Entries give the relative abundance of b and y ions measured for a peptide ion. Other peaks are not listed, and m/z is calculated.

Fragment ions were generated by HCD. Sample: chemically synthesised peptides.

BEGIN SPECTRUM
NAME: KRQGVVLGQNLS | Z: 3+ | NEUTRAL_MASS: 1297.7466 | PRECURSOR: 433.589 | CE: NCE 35
# MZ	relative abundance	Annotation
106.050	99	y1
219.134	18	y2
235.645	2	b4++
285.180	13	b5++
285.203	3	b2
334.714	44	b6++
391.256	59	b7++
413.262	4	b3
419.767	35	b8++
483.796	83	b9++
540.817	100	b10++
569.352	21	b5
597.359	3	b11++
668.420	29	b6
781.504	20	b7
838.526	13	b8
966.584	10	b9
1080.627	2	b10
END SPECTRUM

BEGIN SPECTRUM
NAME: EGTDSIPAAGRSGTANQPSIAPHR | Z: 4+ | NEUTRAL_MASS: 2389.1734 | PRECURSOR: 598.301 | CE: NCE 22
# MZ	relative abundance	Annotation
175.119	1	y1
187.071	1	b2
205.119	1	y3++
240.638	1	y4++
288.119	1	b3
389.222	16	y7++
403.146	1	b4
409.231	5	y3
480.268	5	y4
490.178	1	b5
510.273	1	y9++
516.938	2	y15+++
540.617	1	y16+++
545.791	1	y10++
564.296	2	y17+++
571.775	1	b12++
593.352	3	y5
596.647	100	y18+++
600.286	1	b13++
603.262	3	b6
634.342	8	y19+++
663.352	3	y20+++
668.342	1	y13++
680.384	4	y6
686.329	2	b15++
701.695	2	y21+++
739.361	1	b23+++
743.350	3	b16++
777.437	18	y7
807.379	4	b17++
894.467	3	y18++
END SPECTRUM

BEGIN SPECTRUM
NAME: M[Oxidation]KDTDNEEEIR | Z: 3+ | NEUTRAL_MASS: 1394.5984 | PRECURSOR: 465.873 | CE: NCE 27
# MZ	relative abundance	Annotation
175.119	27	y1
209.126	1	y3++
273.648	1	y4++
276.138	4	b2
288.203	48	y2
304.123	5	b5++
338.169	1	y5++
361.145	7	b6++
391.165	4	b3
395.190	2	y6++
417.246	83	y3
425.666	9	b7++
490.187	1	b8++
492.212	5	b4
546.288	100	y4
554.709	1	b9++
607.239	31	b5
624.789	2	y10++
675.331	28	y5
721.282	19	b6
789.374	6	y6
850.325	7	b7
979.367	1	b8
1108.410	1	b9
END SPECTRUM

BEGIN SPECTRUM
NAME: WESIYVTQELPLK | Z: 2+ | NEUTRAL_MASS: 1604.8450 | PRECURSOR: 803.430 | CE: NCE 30
# MZ	relative abundance	Annotation
147.113	25	y1
260.197	10	y2
316.129	75	b2
357.250	87	y3
403.161	49	b3
470.334	24	y4
516.245	5	b4
599.376	13	y5
679.309	5	b5
710.390	5	y12++
727.435	15	y6
828.483	58	y7
927.551	51	y8
1090.614	100	y9
1203.698	17	y10
1290.730	70	y11
1419.773	14	y12
END SPECTRUM

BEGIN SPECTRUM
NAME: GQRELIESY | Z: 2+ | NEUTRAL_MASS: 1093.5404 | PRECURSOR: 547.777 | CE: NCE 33
# MZ	relative abundance	Annotation
182.081	100	y1
269.113	45	y2
342.188	3	b3
471.231	6	b4
584.315	28	b5
697.399	40	b6
826.442	60	b7
913.474	20	b8
END SPECTRUM

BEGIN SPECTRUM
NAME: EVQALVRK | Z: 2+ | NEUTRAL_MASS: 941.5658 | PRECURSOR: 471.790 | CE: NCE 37
# MZ	relative abundance	Annotation
147.113	91	y1
303.214	23	y2
357.177	10	b3
402.282	36	y3
515.366	58	y4
586.404	100	y5
714.462	98	y6
END SPECTRUM

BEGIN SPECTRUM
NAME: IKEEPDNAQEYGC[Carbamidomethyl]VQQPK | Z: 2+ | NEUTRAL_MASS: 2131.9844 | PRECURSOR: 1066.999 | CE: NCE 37
# MZ	relative abundance	Annotation
147.113	23	y1
242.186	25	b2
244.166	100	y2
371.229	32	b3
372.224	14	y3
500.271	28	b4
500.283	28	y4
599.351	9	y5
712.351	6	b6
759.382	8	y6
816.403	28	y7
826.394	4	b7
881.391	3	b15++
897.431	4	b8
946.410	2	y16++
979.467	24	y8
1025.490	5	b9
1108.509	15	y9
1154.532	9	b10
1236.568	10	y10
1307.605	7	y11
1317.596	3	b11
1374.617	3	b12
1421.648	5	y12
1536.675	2	y13
1633.716	14	b14
1633.728	14	y14
1762.770	2	y15
END SPECTRUM

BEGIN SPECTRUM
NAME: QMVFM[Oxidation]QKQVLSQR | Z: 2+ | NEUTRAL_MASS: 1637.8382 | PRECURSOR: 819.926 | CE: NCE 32
# MZ	relative abundance	Annotation
175.119	57	y1
260.106	51	b2
359.175	41	b3
390.210	53	y3
503.294	52	y4
602.362	50	y5
640.843	22	y10++
690.377	30	y11++
730.421	100	y6
858.516	82	y7
986.574	88	y8
1280.678	28	y10
END SPECTRUM

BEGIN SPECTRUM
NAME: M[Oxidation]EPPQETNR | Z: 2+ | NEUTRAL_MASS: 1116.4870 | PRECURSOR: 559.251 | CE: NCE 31
# MZ	relative abundance	Annotation
277.085	10	b2
372.685	8	y6++
390.210	2	y3
421.212	100	y7++
519.252	1	y4
647.311	1	y5
744.363	14	y6
841.416	41	y7
END SPECTRUM

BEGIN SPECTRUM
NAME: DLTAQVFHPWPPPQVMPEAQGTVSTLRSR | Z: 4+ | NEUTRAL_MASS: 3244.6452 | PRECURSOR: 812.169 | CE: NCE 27
# MZ	relative abundance	Annotation
175.119	6	y1
229.118	26	b2
330.166	13	b3
401.203	5	b4
467.920	8	y13+++
511.600	3	y14+++
529.262	4	b5
588.328	4	y11++
619.660	7	y17+++
628.330	5	b6
646.825	11	b11++
652.011	32	y18+++
684.362	100	y19+++
695.351	4	b12++
701.376	48	y13++
766.896	19	y14++
775.398	4	b7
778.739	4	y21+++
807.907	27	b14++
816.430	14	y15++
824.425	8	y22+++
857.441	6	b15++
873.448	9	y23+++
880.460	9	y16++
906.471	11	y24+++
912.457	10	b8
928.986	43	y17++
949.157	14	y25+++
972.836	34	y26+++
977.512	38	y18++
1006.519	61	y27+++
1026.039	25	y19++
1167.605	24	y21++
1195.589	21	b10
END SPECTRUM

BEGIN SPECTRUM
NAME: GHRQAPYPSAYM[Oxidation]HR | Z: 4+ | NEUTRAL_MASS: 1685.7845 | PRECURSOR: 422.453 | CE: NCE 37
# MZ	relative abundance	Annotation
156.593	6	y2++
175.119	75	y1
176.098	6	b3++
195.088	23	b2
230.110	4	y3++
240.127	38	b4++
275.646	75	b5++
311.642	9	y4++
312.178	59	y2
324.172	100	b6++
347.160	7	y5++
351.189	36	b3
390.677	9	y6++
405.704	54	b7++
439.203	22	y7++
454.230	9	b8++
459.212	26	b12+++
459.213	26	y3
479.247	34	b4
497.746	5	b9++
498.242	5	y12+++
533.265	19	b10++
550.284	88	b5
622.277	22	y4
647.337	6	b6
693.314	22	y5
780.346	41	y6
810.401	35	b7
877.398	12	y7
END SPECTRUM